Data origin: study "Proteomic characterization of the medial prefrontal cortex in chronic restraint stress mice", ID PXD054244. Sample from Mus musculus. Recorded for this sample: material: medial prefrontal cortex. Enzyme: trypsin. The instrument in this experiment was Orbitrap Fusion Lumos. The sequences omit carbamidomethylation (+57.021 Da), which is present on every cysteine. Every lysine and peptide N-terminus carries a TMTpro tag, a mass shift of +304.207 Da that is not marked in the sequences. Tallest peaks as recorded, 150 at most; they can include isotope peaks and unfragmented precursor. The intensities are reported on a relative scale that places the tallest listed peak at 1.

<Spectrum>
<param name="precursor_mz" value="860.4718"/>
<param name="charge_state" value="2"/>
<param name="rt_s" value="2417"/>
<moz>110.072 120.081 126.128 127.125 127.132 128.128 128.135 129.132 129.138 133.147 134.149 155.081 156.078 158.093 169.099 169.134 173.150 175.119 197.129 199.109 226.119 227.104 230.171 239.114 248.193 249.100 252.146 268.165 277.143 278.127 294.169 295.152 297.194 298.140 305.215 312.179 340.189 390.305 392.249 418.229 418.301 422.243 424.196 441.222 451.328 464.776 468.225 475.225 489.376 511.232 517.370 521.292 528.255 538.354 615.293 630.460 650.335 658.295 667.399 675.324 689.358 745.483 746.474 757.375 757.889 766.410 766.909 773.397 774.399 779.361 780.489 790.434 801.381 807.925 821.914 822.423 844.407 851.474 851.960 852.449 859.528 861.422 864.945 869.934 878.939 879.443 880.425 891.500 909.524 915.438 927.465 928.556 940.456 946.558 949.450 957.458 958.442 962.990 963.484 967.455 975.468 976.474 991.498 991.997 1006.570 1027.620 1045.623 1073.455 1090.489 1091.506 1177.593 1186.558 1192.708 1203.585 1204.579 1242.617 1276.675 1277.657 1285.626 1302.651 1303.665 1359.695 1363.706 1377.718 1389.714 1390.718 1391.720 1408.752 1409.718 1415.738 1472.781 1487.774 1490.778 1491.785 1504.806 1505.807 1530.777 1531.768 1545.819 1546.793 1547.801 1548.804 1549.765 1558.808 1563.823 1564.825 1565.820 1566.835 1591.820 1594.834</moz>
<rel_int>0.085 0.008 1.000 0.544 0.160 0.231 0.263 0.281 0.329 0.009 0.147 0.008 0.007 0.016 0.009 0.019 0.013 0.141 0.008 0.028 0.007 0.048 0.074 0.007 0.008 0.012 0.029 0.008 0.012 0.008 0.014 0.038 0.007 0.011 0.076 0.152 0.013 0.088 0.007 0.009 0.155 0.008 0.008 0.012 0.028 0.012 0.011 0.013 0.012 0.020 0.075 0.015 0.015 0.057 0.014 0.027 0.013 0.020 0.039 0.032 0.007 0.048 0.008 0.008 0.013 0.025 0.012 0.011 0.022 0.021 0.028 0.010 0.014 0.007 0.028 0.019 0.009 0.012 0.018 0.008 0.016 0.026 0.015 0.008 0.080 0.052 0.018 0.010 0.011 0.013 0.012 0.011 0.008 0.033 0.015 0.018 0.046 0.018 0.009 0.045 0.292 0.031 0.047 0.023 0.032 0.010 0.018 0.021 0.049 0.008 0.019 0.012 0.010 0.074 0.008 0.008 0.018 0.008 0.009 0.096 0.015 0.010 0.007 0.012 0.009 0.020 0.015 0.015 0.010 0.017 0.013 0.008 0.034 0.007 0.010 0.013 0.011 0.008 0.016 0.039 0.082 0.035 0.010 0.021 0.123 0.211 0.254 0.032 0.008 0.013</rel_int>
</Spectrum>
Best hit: IVLDNSVFSEHR (firm, 99%)
Formula: C70[13C]7H123N19[15N]2O23 | Calculated mass: 1718.9276 Da | Bond coverage: 10 of 11
Fragment matches:
- 110.072: Imm-H
- 120.081: Imm-F
- 126.128: reporter ion
- 127.125: reporter ion
- 127.132: reporter ion
- 128.128: reporter ion
- 128.135: reporter ion
- 129.132: reporter ion
- 129.138: reporter ion
- 133.147: reporter ion
- 134.149: reporter ion
- 158.093: y1-NH3
- 175.119: y1
- 294.169: y2-H2O
- 295.152: y2-NH3
- 305.215: tag ion
- 312.179: y2
- 390.305: a1
- 418.301: b1
- 424.196: y3-NH3
- 441.222: y3
- 489.376: a2
- 511.232: y4-NH3
- 517.370: b2
- 528.255: y4
- 630.460: b3
- 658.295: y5-NH3
- 675.324: y5
- 745.483: b4
- 757.375: y6-NH3
- 774.399: y6
- 844.407: y7-NH3
- 851.474: precursor-H2O^2
- 851.960: precursor-NH3^2
- 928.556: b6-H2O
- 946.558: b6
- 957.458: y8-H2O
- 958.442: y8-NH3
- 975.468: y8
- 976.474: y8 M+1
- 1027.620: b7-H2O
- 1045.623: b7
- 1090.489: y9
- 1186.558: y10-NH3
- 1192.708: b8
- 1203.585: y10
- 1204.579: y10 M+1
- 1285.626: y11-NH3
- 1302.651: y11
- 1303.665: y11 M+1
- 1545.819: b11